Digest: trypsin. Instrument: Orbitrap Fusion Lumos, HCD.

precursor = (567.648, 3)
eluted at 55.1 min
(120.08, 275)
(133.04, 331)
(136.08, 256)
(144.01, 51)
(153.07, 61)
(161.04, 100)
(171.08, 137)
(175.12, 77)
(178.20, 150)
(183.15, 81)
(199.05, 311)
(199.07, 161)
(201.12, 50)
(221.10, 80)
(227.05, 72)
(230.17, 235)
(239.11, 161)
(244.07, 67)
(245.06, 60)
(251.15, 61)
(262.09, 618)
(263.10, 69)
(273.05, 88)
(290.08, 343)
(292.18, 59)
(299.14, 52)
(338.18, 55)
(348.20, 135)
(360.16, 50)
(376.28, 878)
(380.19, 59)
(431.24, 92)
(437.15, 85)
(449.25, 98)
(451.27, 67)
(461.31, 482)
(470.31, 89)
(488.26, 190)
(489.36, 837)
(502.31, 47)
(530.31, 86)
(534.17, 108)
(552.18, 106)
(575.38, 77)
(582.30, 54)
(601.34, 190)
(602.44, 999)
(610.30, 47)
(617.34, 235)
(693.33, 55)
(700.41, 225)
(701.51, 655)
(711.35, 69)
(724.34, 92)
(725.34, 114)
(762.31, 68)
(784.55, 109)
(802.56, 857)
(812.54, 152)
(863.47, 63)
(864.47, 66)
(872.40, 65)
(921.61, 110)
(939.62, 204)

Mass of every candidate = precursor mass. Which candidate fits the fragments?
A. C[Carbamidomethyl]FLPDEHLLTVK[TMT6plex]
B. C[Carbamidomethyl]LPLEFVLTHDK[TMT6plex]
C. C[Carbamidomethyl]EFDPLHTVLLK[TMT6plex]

The answer is C[Carbamidomethyl]EFDPLHTVLLK[TMT6plex], option C. Matching the b and y ions to the spectrum gives 5 for A, 1 for B and 12 for C.

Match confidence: 0.99
Marked peaks: 120.08 = imm. F | 133.04 = a1 | 201.12 = internal TV | 221.10 = internal HT-H2O | 230.17 = whole tag | 239.11 = internal HT | 251.15 = internal LH | 262.09 = a2 | 263.10 = internal FD | 290.08 = b2 | 338.18 = internal HTV | 348.20 = internal PLH | 360.16 = internal FDP | 376.28 = y1 | 437.15 = b3 | 449.25 = internal PLHT | 451.27 = internal LHTV | 461.31 = y6-H2O++ | 470.31 = y6++ | 489.36 = y2 | 534.17 = b4-H2O | 552.18 = b4 | 575.38 = y8++ | 602.44 = y3 | 701.51 = y4 | 762.31 = b6 | 784.55 = y5-H2O | 802.56 = y5 | 921.61 = y6-H2O | 939.62 = y6